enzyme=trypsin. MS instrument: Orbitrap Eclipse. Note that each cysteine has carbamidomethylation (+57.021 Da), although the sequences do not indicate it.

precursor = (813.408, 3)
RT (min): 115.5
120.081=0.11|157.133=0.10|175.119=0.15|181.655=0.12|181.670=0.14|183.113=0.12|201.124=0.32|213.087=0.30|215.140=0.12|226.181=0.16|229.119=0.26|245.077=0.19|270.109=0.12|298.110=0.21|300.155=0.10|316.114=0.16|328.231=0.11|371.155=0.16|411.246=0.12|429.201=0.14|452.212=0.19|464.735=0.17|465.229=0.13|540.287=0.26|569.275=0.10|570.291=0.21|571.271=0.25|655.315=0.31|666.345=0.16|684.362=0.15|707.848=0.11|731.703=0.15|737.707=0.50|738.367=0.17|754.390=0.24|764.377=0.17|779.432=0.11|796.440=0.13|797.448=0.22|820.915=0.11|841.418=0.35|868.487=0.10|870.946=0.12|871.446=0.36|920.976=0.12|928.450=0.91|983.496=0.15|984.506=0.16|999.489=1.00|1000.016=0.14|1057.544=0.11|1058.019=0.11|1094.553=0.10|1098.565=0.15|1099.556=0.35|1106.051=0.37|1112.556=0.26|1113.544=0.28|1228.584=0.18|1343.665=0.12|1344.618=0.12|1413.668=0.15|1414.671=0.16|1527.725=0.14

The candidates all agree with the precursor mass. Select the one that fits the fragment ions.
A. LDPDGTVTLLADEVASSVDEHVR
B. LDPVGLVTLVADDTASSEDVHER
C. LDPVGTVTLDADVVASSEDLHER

A fits best. Matches (b and y ions) = 13 for A, 4 for B and 3 for C.

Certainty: 0.99
Assignments: y1 (175.12), a2 (201.12), b2 (229.12), int PDG (270.11), int LAD (300.16), int ADE (316.11), int PDGT (371.16), y3 (411.25), int LADE (429.20), y8++ (464.74), y4 (540.29), int PDGTVT (571.27), y5 (655.32), y6 (754.39), y7 (841.42), y16++ (870.95), y8 (928.45), y9 (999.49), y10 (1098.57), y13 (1413.67), y13 isotope (1414.67)